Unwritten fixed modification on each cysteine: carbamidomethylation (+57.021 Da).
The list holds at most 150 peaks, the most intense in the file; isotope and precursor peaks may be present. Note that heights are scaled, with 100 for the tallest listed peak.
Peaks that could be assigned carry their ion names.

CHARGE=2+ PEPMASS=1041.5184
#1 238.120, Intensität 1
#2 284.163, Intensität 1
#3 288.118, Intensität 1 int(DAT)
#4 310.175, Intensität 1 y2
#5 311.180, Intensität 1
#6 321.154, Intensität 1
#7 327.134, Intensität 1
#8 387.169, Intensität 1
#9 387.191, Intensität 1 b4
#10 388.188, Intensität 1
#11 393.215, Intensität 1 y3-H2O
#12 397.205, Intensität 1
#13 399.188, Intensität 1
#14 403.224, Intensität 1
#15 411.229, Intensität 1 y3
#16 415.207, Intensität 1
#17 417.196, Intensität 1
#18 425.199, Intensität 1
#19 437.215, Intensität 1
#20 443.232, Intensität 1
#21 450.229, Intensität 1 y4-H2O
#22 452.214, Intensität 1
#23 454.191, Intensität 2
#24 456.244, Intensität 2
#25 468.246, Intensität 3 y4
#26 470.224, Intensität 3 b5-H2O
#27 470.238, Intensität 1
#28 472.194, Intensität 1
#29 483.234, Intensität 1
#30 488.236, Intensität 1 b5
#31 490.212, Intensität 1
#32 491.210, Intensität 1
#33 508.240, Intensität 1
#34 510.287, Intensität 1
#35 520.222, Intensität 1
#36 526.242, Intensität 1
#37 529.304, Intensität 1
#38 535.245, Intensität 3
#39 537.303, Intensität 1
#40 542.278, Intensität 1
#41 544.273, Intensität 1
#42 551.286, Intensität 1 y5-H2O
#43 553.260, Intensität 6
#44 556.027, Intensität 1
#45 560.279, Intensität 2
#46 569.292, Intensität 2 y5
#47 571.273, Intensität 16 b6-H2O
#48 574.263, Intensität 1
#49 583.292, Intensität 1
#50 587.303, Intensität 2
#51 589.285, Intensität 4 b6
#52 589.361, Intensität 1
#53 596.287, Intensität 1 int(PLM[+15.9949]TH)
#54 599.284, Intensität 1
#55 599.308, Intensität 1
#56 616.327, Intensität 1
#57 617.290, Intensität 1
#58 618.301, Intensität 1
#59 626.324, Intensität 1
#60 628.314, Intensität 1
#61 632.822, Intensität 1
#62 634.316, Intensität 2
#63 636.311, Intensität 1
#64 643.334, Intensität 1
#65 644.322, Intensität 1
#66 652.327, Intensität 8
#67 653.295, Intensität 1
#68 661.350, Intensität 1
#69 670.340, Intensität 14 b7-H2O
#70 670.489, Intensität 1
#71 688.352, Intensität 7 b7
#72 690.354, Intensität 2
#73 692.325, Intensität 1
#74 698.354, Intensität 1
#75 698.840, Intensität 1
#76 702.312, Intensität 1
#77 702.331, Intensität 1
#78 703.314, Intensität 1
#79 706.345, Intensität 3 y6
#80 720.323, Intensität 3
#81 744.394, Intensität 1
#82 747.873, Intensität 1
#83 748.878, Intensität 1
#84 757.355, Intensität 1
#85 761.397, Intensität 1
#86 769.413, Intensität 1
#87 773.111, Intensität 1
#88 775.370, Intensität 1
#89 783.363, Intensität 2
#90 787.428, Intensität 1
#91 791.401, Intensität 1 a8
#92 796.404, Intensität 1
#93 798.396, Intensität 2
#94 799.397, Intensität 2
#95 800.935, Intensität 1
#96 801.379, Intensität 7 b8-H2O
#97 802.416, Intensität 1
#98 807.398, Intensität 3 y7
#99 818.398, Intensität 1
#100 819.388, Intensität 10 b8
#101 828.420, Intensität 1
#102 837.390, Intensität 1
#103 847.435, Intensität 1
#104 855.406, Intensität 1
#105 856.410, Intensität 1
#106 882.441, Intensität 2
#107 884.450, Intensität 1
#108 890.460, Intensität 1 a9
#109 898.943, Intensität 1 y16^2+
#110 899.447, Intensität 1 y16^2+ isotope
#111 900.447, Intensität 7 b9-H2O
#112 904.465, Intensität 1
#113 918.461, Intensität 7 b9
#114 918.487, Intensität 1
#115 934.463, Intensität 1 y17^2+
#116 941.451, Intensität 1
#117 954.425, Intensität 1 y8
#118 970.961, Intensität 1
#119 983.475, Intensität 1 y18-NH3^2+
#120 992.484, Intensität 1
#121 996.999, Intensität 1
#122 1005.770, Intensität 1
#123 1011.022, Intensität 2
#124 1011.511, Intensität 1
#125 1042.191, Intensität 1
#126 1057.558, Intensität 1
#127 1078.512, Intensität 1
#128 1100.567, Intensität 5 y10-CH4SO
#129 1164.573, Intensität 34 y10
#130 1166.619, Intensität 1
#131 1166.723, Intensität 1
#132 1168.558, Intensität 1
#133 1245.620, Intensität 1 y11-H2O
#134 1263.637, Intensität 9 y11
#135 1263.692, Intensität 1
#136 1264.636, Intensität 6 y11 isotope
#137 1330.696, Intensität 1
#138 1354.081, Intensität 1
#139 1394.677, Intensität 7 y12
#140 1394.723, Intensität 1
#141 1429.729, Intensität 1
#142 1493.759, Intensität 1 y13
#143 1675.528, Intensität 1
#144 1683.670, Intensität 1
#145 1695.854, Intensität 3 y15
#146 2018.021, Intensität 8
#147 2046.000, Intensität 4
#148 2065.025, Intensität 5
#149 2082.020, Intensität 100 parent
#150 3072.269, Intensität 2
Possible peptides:
1. VDATTTVMVPLM[+15.9949]THTGTYK, 0.99
Formula: C90H148N22O30S2
Precursor error: +2.4 ppm
Explained intensity: 66%
Cleavages seen: 15 of 18
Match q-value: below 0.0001

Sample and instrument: Proteolysis: trypsin. The spectra were recorded on timsTOF Pro.